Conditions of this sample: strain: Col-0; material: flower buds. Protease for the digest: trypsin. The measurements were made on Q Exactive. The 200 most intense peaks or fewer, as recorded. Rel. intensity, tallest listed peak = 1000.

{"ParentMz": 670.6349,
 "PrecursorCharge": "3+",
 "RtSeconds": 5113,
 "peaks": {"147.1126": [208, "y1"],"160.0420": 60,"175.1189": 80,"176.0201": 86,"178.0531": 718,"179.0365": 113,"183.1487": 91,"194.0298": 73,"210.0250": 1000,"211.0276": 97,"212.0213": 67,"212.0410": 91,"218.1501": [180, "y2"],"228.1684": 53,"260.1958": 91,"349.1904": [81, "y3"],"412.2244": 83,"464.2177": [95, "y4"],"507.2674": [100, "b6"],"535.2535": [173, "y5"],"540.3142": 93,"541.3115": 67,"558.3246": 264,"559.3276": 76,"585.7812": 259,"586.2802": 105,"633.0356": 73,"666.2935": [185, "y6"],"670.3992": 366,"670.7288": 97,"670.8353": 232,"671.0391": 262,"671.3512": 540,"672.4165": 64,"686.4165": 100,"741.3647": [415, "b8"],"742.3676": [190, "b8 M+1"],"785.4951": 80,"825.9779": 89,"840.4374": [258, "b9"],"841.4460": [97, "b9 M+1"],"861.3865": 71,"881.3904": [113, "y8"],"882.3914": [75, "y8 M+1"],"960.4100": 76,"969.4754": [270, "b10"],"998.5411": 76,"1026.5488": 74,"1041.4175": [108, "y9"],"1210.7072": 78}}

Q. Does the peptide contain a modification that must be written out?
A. Yes, it bears carbamidomethylation on C11.

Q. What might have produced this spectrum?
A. AGAAHVYAVEC[Carbamidomethyl]SQMADMAK
Match probability: 0.99
Alternatives: none in contention

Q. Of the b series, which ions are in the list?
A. b6, b8, b9 and b10.

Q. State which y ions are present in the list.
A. y1, y2, y3, y4, y5, y6, y8 and y9.